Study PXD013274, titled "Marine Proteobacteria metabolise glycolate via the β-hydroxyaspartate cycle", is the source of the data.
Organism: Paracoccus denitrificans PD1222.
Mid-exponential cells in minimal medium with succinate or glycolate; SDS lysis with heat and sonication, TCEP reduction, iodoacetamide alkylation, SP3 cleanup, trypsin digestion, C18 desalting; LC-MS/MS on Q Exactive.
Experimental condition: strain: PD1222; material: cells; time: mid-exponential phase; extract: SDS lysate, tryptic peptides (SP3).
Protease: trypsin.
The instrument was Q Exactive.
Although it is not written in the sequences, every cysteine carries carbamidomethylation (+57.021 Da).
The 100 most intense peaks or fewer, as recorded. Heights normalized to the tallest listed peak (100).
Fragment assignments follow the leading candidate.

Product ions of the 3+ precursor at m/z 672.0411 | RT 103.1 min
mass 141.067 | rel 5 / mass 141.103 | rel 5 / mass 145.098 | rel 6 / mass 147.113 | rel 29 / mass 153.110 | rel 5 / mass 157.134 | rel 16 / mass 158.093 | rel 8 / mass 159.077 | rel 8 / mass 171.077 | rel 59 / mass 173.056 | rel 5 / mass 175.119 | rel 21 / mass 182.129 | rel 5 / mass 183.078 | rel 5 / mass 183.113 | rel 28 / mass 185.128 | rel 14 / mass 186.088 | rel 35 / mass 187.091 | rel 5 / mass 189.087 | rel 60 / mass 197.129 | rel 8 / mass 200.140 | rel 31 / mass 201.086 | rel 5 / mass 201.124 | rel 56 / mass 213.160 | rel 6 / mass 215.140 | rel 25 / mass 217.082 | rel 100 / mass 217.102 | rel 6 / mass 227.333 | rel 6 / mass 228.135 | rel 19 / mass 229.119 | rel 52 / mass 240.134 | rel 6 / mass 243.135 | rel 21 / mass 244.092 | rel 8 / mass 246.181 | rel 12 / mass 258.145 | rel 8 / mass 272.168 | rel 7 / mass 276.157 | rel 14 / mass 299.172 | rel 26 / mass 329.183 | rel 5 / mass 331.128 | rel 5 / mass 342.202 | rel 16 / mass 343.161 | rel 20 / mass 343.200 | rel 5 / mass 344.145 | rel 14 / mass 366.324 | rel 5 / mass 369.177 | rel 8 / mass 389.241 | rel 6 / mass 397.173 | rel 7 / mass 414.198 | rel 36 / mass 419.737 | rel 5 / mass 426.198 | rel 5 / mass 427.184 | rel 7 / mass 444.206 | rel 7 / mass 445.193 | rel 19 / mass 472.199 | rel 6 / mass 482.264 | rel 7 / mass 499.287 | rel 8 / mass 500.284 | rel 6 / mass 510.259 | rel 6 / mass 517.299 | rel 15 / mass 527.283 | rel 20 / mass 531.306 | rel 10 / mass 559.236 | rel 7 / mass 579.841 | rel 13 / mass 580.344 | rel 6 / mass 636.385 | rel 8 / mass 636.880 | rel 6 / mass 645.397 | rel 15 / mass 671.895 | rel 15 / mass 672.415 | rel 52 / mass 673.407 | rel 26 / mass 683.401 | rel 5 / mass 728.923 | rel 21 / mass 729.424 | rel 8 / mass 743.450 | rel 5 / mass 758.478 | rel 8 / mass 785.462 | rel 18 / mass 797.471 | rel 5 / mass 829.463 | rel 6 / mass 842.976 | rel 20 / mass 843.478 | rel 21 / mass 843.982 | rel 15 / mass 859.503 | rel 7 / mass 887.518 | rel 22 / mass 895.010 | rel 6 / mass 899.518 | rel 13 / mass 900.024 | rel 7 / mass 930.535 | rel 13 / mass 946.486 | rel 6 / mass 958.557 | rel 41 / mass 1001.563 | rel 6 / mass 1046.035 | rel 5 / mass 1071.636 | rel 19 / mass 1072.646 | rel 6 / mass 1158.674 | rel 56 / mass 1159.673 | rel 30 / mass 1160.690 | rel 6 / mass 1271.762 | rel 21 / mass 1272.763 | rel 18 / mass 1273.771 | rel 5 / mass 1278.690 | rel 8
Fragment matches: 217.082: b2; 189.087: a2; 1158.674: y10; 958.557: y8; 414.198: internal DLNA; 1159.673: y10 13C; 147.113: y1; 299.172: internal LNA; 887.518: y7; 843.478: y15^2 13C; 728.923: y13^2; 1271.762: y11; 842.976: y15^2; 343.161: internal DLN; 1071.636: y9; 445.193: b4; 785.462: y14^2; 1272.763: y11 13C; 342.202: internal IDL; 517.299: y4; 843.982: y15^2 13C2; 645.397: y5; 276.157: y2; 344.145: internal DID; 579.841: y10^2; 899.518: y16^2; 729.424: y13^2 13C; 499.287: y4-H2O; 258.145: y2-H2O; 758.478: y6; 636.385: y11^2; 900.024: y16^2 13C; 427.184: b4-H2O; 1072.646: y9 13C; 580.344: y10^2 13C; 389.241: y3; 1273.771: y11 13C2
Interpretation: TDIDLNALSLAELKQLEK
ID confidence: 99%
Lower-ranked matches: nothing close
Mods: none
Formula: C88H152N22O31
Precursor mass error: +1.0 ppm
Backbone bonds with an ion: 15 of 17
Precursor neutral mass: 2013.101 Da